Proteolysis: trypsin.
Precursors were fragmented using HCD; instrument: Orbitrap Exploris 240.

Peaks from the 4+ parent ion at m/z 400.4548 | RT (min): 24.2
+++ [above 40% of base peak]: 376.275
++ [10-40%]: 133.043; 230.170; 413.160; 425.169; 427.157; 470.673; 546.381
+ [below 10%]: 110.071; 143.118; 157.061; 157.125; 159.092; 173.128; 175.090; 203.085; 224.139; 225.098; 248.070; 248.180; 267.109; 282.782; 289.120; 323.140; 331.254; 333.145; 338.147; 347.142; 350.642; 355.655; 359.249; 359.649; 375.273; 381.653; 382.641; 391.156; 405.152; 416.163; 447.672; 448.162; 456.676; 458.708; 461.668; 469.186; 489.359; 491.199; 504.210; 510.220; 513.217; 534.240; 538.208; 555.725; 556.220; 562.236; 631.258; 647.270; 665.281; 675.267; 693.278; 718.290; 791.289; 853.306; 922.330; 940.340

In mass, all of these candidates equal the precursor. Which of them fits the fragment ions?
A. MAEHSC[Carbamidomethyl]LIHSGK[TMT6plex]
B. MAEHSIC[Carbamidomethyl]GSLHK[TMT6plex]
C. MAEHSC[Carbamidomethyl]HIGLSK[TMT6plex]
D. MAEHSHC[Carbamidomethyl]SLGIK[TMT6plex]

Answer: D

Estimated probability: 99%
Annotated peaks: y1 = 376.275; y2 = 489.359; y3 = 546.381; b2 = 203.085; b4 = 469.186; b5 = 556.220; b6 = 693.278; b6^2 = 347.142; b7 = 853.306; b7^2 = 427.157; b8 = 940.340; b8^2 = 470.673; b10^2 = 555.725; y1-17 = 359.249; b5-18 = 538.208; b6-18 = 675.267; b8-18 = 922.330; b8-18^2 = 461.668; a2 = 175.090; a6 = 665.281; internal HS = 225.098; internal C[Carbamidomethyl]S = 248.070; internal EH = 267.109; internal AEH = 338.147; internal EHSH = 491.199; Imm-H = 110.071; Imm-C(cam) = 133.043; cleaved tag = 230.170